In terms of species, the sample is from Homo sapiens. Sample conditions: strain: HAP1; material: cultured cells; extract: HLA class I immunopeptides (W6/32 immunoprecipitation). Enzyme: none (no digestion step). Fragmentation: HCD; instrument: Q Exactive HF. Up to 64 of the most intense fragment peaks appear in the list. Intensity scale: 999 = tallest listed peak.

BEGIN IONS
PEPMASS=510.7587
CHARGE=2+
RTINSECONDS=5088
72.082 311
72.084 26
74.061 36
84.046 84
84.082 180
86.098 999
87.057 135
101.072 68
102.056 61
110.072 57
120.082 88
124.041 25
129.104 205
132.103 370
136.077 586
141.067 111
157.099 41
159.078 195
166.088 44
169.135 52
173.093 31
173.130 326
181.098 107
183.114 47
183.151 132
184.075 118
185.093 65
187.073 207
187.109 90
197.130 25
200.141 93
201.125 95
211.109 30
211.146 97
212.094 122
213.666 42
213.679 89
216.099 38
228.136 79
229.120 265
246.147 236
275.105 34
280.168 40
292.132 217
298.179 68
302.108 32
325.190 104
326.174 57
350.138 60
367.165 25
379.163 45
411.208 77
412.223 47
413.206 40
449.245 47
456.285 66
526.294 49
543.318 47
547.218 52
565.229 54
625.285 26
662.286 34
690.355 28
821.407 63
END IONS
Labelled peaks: 86.098 L/I immonium; 136.077 Y immonium; 132.103 y1; 229.120 y2-NH3; 246.147 y2; 292.132 internal YQ; 187.073 b2; 159.078 a2; 87.057 N immonium; 183.151 internal PI-CO; 325.190 internal PIN; 211.146 internal PI; 84.046 E-H2O immonium; 228.136 y2-H2O; 101.072 Q immonium; 298.179 internal SPI; 456.285 y4; 185.093 internal SP; 102.056 E immonium; 350.138 b3; 565.229 b5; 547.218 b5-H2O; 526.294 y5-NH3; 412.223 internal SPIN; 543.318 y5; 379.163 internal YQS; 157.099 internal SP-CO; 280.168 internal SPI-H2O; 216.099 internal QS; 662.286 b6
Likeliest peptide: GEYQSPINL [99%]
Modified residues: none
Chemical formula: C45H69N11O16
Calculated monoisotopic mass: 1019.4924 Da
Precursor error: +10.3 ppm
Matched intensity: 62%
Bond coverage: 7 of 8
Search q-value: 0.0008
Protein match: Carbonic anhydrase-related protein (CA8, P35219)
Protein's organism: Homo sapiens
Order not fixed by the main ion series: G1-E2